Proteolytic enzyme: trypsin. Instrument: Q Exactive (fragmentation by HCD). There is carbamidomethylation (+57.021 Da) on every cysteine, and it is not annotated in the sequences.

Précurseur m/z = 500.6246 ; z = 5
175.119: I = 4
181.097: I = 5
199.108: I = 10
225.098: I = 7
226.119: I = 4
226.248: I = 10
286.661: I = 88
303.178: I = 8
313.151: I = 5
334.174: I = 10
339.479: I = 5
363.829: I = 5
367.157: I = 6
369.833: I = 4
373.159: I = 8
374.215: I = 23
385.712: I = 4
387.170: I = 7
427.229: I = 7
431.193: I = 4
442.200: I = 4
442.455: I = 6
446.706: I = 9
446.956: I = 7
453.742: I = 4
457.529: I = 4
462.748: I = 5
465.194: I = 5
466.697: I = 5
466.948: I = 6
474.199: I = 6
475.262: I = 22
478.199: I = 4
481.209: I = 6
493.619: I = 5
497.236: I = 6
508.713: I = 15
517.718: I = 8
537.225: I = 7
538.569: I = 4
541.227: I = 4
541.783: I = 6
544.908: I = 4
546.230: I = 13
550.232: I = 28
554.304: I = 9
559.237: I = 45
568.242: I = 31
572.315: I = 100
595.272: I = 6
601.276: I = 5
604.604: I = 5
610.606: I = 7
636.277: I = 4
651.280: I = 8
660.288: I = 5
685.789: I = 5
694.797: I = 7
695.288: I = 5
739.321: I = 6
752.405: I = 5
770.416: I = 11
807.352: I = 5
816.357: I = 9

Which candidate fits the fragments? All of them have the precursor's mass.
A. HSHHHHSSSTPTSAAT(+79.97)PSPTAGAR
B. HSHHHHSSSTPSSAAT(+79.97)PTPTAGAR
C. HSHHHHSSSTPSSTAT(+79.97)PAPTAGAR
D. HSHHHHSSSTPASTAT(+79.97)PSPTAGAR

HSHHHHSSSTPSSAAT(+79.97)PTPTAGAR, option B.

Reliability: 90%
Explained peaks: 175.119 = y1; 303.178 = y3; 374.215 = y4; 475.262 = y5; 572.315 = y6; 286.661 = y6++; 770.416 = y8; 385.712 = y8++; 225.098 = b2; 636.277 = b5; 387.170 = b6++; 474.199 = b8++; 517.718 = b9++; 568.242 = b10++; 660.288 = b12++; 739.321 = b14++; 554.304 = y6-H2O; 752.405 = y8-H2O; 427.229 = y9-H3PO4++; 462.748 = y10-H3PO4++; 541.783 = y12-H3PO4++; 481.209 = b4-H2O; 465.194 = b8-H2O++; 508.713 = b9-H2O++; 559.237 = b10-H2O++; 651.280 = b12-H2O++; 694.797 = b13-H2O++; 816.357 = b16-H3PO4++; 181.097 = internal-TP-H2O; 199.108 = internal-TP